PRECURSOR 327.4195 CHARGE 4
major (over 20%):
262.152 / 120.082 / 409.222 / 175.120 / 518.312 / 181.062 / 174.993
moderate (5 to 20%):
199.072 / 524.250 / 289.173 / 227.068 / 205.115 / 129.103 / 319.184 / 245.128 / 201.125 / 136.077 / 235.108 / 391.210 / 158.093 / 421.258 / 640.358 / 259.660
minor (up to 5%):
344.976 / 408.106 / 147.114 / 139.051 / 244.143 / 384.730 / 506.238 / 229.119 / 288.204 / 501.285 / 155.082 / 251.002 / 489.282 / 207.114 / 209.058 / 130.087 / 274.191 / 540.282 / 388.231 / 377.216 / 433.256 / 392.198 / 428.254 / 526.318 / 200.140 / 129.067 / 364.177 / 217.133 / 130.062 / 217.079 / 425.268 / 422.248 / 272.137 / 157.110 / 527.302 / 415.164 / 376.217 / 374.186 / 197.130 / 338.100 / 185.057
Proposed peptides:
* NPDDPKNTHLR - 90%
PTMs: none | Calculated mass: 1305.6426 Da | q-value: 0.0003 | Neutral mass: 1305.649 Da
Peak assignments: 157.110 y1-18 | 158.093 y1-17 | 175.120 y1 | 288.204 y2 | 289.173 y7(3+) | 376.217 y6-17(2+) | 384.730 y6(2+) | 425.268 y3 | 433.256 y7(2+) | 526.318 y4 | 640.358 y5

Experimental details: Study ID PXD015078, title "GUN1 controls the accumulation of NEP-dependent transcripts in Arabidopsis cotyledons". The specimen is from Arabidopsis thaliana. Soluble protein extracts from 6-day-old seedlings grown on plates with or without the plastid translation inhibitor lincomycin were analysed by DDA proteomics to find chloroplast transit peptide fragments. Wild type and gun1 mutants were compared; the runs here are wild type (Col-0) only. Cleaved with trypsin. These spectra were measured on Q Exactive.